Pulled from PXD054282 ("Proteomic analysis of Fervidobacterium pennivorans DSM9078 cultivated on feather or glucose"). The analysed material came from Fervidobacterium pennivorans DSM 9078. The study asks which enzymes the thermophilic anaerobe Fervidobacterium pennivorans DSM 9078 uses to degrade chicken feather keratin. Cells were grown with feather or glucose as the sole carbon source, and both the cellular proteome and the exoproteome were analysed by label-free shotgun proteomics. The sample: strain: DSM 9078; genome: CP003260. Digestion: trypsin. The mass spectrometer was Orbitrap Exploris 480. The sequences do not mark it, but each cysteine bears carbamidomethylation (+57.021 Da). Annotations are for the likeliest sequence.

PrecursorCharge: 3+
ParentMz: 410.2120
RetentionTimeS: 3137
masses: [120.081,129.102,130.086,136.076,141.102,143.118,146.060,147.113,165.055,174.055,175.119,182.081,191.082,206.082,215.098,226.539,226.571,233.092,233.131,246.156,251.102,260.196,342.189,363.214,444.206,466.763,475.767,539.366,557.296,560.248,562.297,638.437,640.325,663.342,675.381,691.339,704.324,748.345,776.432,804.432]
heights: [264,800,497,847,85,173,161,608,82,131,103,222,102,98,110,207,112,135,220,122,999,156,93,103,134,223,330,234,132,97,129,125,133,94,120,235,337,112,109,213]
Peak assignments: 147.113 = y1 +K, 260.196 = y2 +L, 475.767 = y7²⁺, 557.296 = y8²⁺ +Y, 129.102 = y1-H2O, 130.086 = y1-NH3, 466.763 = y7-H2O²⁺, 251.102 = a2, 562.297 = int. YREL, 136.076 = Imm-Y
Best match: DYEYRELLK - 0.99
Error: +0.5 ppm | Explained intensity: 51% | Bonds covered: 4 of 8 | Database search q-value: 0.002 | Source protein: phosphoenolpyruvate carboxykinase (ATP) (Ferpe_1804, H9UEB4) | Position in protein: 497-505 | Protein's organism: Fervidobacterium pennivorans | Neutral mass: 1227.614 Da | Cleavage: one end was not made by the enzyme